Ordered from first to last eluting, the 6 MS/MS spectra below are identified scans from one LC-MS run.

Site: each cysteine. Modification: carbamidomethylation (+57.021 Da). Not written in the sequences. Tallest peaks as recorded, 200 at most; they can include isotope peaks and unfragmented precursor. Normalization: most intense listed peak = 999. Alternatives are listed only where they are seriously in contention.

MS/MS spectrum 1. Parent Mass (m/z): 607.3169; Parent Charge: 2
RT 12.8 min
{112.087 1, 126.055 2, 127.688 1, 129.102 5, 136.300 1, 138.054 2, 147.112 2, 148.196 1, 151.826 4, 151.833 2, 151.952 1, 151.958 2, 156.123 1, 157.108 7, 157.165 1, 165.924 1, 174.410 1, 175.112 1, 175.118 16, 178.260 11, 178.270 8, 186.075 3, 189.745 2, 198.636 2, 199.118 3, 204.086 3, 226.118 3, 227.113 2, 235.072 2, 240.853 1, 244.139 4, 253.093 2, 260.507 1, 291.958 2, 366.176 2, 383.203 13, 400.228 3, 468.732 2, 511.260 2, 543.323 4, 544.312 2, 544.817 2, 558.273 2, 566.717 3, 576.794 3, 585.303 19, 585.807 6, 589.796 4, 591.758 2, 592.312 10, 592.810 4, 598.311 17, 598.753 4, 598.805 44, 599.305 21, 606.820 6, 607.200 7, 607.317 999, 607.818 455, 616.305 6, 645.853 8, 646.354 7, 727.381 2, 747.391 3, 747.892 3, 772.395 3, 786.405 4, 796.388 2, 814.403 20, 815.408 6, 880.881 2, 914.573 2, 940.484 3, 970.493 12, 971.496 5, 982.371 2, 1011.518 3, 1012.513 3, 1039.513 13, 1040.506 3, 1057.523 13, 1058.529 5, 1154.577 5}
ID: RSPTSSPTPQR
Posterior probability: 0.99
Identified fragments:
- 607.32: prec^2
- 607.82: prec^2+i
- 598.81: prec-NH3^2
- 599.31: prec-NH3^2+i
- 814.40: b8
- 598.31: prec-H2O^2
- 175.12: y1
- 383.20: y3-NH3
- 1057.52: y10
- 1039.51: b10
- 970.49: y9
- 157.11: y1-H2O
- 616.31: b6
- 815.41: b8+i
- 1058.53: y10+i
- 971.50: y9+i
- 786.41: a8
- 244.14: b2
- 1012.51: a10+i
- 772.40: y7
- 1011.52: a10
- 400.23: y3
- 226.12: internal-PQ
- 227.11: b2-NH3
- 796.39: b8-H2O
- 511.26: b5-H2O
- 112.09: immonium R-NH3

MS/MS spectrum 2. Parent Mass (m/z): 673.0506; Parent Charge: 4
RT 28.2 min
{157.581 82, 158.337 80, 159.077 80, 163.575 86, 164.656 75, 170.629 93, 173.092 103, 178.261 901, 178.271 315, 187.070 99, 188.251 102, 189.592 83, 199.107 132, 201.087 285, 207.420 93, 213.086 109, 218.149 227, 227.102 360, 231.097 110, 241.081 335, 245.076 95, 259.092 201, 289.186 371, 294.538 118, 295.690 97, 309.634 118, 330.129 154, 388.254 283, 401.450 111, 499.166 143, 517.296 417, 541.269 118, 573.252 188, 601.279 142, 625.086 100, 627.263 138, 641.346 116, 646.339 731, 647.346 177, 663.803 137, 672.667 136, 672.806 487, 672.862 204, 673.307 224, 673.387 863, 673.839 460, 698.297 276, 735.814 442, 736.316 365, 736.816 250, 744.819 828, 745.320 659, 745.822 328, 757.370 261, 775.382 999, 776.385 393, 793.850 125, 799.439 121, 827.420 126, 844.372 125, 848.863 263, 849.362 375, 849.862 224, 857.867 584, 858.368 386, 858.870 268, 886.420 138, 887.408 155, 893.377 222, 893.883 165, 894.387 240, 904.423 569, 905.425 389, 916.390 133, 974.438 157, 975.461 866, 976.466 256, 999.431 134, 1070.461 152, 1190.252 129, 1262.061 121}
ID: EEKEEAAEEKGEEPEAEEEEVAAK
Posterior probability: 0.90
Identified fragments:
- 775.38: y7
- 975.46: y9
- 744.82: b13^2
- 646.34: y6
- 745.32: b13^2+i
- 857.87: b15^2
- 904.42: y8
- 735.81: b13-H2O^2
- 517.30: y5
- 776.39: y7+i
- 905.43: y8+i
- 858.37: b15^2+i
- 849.36: b15-H2O^2+i
- 289.19: y3
- 736.32: b13-H2O^2+i
- 227.10: internal-EP
- 241.08: b2-H2O
- 745.82: b13^2+2i
- 201.09: internal-EA
- 388.25: y4
- 698.30: b6-H2O
- 858.87: b15^2+2i
- 848.86: b15-H2O^2
- 757.37: y7-H2O
- 976.47: y9+i
- 736.82: b13-H2O^2+2i
- 894.39: b16^2+2i
- 218.15: y2
- 849.86: b15-H2O^2+2i
- 893.38: b16^2
- 259.09: b2
- 647.35: y6+i
- 893.88: b16^2+i
- 887.41: y16^2
- 330.13: internal-EEA
- 601.28: y11^2
- 627.26: b5-H2O
- 886.42: y8-H2O
- 916.39: b8
- 199.11: internal-EP-CO
- 231.10: a2
- 173.09: internal-EA-CO
- 187.07: internal-GE
- 159.08: internal-GE-CO

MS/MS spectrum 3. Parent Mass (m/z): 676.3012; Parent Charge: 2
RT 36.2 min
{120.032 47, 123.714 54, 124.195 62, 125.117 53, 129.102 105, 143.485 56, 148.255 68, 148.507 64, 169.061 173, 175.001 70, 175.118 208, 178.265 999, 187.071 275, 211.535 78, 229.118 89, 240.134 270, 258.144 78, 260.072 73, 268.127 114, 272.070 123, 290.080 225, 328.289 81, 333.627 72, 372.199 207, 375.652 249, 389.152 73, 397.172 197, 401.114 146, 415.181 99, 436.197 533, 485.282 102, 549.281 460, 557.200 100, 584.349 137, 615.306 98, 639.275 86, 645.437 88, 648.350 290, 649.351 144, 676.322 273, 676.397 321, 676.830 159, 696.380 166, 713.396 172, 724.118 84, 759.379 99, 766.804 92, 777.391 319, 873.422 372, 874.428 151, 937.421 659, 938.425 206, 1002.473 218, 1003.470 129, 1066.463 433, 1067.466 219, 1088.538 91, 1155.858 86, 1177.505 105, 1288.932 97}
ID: EGVECEVINM(+15.99)R
Posterior probability: 0.99
Identified fragments:
- 937.42: y7
- 436.20: y3
- 549.28: y4
- 1066.46: y8
- 873.42: y7-CH4SO
- 777.39: y6
- 648.35: y5
- 187.07: b2
- 290.08: internal-EC
- 1067.47: y8+i
- 175.12: y1
- 372.20: y3-CH4SO
- 938.43: y7+i
- 397.17: b4-H2O
- 169.06: b2-H2O
- 713.40: y6-CH4SO
- 874.43: y7-CH4SO+i
- 649.35: y5+i
- 584.35: y5-CH4SO
- 272.07: internal-EC-H2O
- 268.13: b3-H2O
- 485.28: y4-CH4SO
- 557.20: b5-H2O
- 759.38: y6-H2O
- 415.18: b4
- 229.12: internal-VE
- 258.14: a3

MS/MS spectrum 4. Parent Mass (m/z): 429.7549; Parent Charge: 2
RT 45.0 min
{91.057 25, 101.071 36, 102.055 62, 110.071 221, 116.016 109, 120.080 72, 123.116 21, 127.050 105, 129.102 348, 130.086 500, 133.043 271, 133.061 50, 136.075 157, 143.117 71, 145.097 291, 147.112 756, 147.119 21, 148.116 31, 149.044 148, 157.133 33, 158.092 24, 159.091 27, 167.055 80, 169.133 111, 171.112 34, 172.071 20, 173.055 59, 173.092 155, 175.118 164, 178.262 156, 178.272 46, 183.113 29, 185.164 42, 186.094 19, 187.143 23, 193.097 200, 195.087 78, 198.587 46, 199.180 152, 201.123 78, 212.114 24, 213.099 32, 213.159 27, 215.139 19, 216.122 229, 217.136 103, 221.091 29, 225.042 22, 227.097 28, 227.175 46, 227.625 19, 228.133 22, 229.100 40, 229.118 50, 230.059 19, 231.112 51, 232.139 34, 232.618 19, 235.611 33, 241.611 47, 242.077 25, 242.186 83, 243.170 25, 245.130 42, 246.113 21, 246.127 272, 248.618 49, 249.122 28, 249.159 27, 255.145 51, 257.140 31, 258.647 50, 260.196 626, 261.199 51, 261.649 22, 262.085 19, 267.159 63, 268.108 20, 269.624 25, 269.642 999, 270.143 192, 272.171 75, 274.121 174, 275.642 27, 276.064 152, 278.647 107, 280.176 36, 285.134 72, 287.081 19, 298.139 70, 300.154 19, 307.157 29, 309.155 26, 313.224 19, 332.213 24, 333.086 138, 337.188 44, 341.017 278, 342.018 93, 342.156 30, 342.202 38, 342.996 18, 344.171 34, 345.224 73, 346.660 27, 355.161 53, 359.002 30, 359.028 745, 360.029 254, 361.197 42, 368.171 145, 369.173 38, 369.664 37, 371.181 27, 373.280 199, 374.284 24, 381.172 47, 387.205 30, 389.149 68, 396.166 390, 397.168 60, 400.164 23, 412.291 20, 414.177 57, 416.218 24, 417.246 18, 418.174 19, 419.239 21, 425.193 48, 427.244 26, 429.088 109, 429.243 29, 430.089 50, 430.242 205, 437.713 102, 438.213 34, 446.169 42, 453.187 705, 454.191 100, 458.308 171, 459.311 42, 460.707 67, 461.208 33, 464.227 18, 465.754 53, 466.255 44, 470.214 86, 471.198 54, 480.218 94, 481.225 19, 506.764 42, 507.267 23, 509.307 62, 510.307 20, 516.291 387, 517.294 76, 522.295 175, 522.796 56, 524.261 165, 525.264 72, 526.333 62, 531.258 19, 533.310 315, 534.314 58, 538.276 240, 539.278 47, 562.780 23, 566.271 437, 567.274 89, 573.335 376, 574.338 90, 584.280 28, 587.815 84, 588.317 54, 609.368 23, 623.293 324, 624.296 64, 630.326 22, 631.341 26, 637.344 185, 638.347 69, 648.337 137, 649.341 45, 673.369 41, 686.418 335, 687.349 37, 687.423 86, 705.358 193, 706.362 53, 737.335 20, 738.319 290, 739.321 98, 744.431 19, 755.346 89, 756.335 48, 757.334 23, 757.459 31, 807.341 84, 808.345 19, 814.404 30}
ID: TAIDLIGR
Posterior probability: 0.90
Identified fragments:
- 573.34: y5
- 686.42: y6
- 145.10: a2
- 458.31: y4
- 175.12: y1
- 173.09: b2
- 574.34: y5+i
- 687.42: y6+i
- 345.22: y3
- 459.31: y4+i
- 232.14: y2
- 757.46: y7
- 158.09: y1-NH3
Further peaks fit a co-eluting peptide: EFHGLGDCIIK, 3+, precursor 430.22. Ions: y1 147.11, y2 260.20, y3 373.28, b3 414.18, b4 471.20, y4 533.31, b5 584.28, y5 648.34, y6 705.36, b7 756.34

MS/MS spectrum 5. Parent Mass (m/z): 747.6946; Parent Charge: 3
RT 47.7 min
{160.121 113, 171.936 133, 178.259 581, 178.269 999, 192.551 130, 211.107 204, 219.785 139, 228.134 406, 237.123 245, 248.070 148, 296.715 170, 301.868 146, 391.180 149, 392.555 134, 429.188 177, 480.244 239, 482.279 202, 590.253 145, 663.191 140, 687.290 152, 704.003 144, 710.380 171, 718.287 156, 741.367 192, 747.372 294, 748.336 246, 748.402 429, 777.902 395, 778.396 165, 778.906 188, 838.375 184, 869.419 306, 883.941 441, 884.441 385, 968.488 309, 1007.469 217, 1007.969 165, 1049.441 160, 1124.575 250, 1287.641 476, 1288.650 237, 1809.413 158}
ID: VQSCPDPAVYGVVQSGDHLGR
Posterior probability: 0.90
Identified fragments:
- 1287.64: y12
- 883.94: y17^2
- 228.13: b2
- 777.90: y15^2
- 884.44: y17^2+i
- 968.49: y9
- 869.42: y8
- 1124.58: y11
- 480.24: internal-PDPAV
- 1288.65: y12+i
- 1007.47: y19^2
- 211.11: b2-NH3
- 482.28: y4
- 741.37: y7
- 1007.97: y19^2+i
- 248.07: internal-SC

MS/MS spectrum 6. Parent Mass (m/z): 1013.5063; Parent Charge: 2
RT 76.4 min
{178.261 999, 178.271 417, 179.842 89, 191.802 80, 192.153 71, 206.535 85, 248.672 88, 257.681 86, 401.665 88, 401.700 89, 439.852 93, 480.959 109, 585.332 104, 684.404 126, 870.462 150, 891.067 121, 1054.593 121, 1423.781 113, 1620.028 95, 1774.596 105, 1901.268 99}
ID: AEDSEAALNAALADVPELAR
Posterior probability: 0.90
Identified fragments:
- 870.46: y8
- 684.40: y6
- 1423.78: y14
- 585.33: y5

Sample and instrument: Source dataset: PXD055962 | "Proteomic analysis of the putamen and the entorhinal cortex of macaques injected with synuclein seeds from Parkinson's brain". Experimental condition: organism: Papio (baboon). The proteins had been digested by trypsin. Measured on Orbitrap Fusion Lumos (HCD).